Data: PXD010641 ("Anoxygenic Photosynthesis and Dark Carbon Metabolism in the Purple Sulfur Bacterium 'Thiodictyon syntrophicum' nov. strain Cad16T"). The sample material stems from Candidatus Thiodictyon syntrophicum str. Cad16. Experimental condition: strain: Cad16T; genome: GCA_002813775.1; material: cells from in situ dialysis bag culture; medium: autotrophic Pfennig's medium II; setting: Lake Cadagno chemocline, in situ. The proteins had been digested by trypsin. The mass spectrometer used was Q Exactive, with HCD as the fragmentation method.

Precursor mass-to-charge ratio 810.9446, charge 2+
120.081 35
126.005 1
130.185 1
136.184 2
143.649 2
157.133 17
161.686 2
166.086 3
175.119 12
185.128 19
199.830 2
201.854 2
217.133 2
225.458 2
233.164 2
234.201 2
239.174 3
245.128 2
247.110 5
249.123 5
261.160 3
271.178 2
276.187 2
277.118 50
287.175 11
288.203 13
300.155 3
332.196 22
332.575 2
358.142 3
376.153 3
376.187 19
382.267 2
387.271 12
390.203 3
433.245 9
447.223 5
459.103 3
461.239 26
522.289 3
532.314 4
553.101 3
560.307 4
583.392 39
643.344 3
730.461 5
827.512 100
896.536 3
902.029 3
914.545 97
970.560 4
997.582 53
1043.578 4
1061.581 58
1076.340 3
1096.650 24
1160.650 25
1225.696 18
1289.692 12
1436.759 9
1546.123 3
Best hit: ALFEVM[+15.9949]SPFPVVIR
Reliability: 0.99
Formula: C77H121N17O19S; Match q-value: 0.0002; Neutral mass: 1619.875 Da
Peak identities:
827.51  y7
914.55  y8
1061.58  y9
997.58  y9-CH4SO
277.12  internal FE
583.39  y5
120.08  imm(F)
461.24  b4
1160.65  y10
1096.65  y10-CH4SO
332.20  b3
185.13  b2
376.19  internal FEV
1225.70  y11-CH4SO
157.13  a2
288.20  y2
175.12  y1
387.27  y3
1289.69  y11
433.25  a4
1436.76  y12
249.12  internal FE-CO
247.11  internal VM[+15.9949]
730.46  y6
1043.58  y9-H2O
560.31  b5
532.31  a5
896.54  y8-H2O
390.20  internal LFE
376.15  internal EVM[+15.9949]
358.14  internal EVM[+15.9949]-H2O
261.16  internal LF
643.34  b6-CH4SO
522.29  y9-H2O 2+
217.13  internal PF-CO
271.18  y2-NH3
245.13  internal PF
233.16  internal LF-CO